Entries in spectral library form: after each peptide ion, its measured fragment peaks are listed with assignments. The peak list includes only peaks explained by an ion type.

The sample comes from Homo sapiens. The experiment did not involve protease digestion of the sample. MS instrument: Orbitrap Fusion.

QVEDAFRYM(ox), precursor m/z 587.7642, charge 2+
84.043[2] (imm(E-H2O))
102.055[2] (imm(E))
120.080[3] (imm(F))
166.053[2] (y1)
200.139[6] (a2)
210.123[3] (b2-H2O)
211.108[3] (b2-NH3)
228.134[2] (b2)
329.116[3] (y2)
421.219[2] (y3-CH4SO)
455.177[3] (b4-NH3)
485.217[6] (y3)
526.214[4] (b5-NH3)
568.286[3] (y4-CH4SO)
632.284[12] (y4)
639.324[6] (y5-CH4SO)
703.322[9] (y5)
754.351[8] (y6-CH4SO)
818.347[10] (y6)
829.383[3] (b7-NH3)
883.391[10] (y7-CH4SO)
929.383[2] (y7-H2O)
947.391[21] (y7)
1046.461[2] (y8)
1174.519[100] (prec)
Match confidence: 0.99